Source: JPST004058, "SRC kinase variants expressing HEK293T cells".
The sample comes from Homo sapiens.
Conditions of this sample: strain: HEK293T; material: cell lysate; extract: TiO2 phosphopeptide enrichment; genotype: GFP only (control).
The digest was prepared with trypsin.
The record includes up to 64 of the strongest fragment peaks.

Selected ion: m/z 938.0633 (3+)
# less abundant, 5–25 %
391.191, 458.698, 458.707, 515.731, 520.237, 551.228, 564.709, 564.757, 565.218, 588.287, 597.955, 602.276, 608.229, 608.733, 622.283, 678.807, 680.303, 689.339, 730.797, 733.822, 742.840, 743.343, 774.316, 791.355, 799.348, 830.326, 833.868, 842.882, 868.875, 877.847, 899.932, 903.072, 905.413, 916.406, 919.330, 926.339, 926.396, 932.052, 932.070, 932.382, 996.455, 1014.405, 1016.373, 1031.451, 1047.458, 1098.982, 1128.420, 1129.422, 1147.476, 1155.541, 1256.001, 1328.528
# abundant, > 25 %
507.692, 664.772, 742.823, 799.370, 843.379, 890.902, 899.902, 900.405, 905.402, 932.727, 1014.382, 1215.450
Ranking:
1) RGPNYTSGYGTNSELSNPSET[+79.9663]ESER (confidence 0.50)
2) RGPNYTSGYGTNSELSNPS[+79.9663]ETESER (confidence 0.35)
Localization is not certain.
Taxon: Homo sapiens
Matched peaks (best match): 391.191: y3 | 520.237: y4 | 1014.382: y8 | 507.692: y8^2+ | 1128.420: y9 | 564.709: y9^2+ | 1215.450: y10 | 608.229: y10^2+ | 1328.528: y11 | 664.772: y11^2+ | 588.287: b5 | 689.339: b6 | 996.455: b9 | 742.823: b14^2+ | 799.370: b15^2+ | 842.882: b16^2+ | 899.902: b17^2+ | 916.406: y8-98 | 458.707: y8-98^2+ | 515.731: y9-98^2+ | 680.303: y12-98^2+ | 733.822: b14-18^2+ | 833.868: b16-18^2+ | 890.902: b17-18^2+ | 1047.458: b20-18^2+ | 905.402: prec-98^3+ | 932.052: prec-18^3+ | 932.382: prec-17^3+ | 608.733: y10^2+ 13C | 843.379: b16^2+ 13C | 900.405: b17^2+ 13C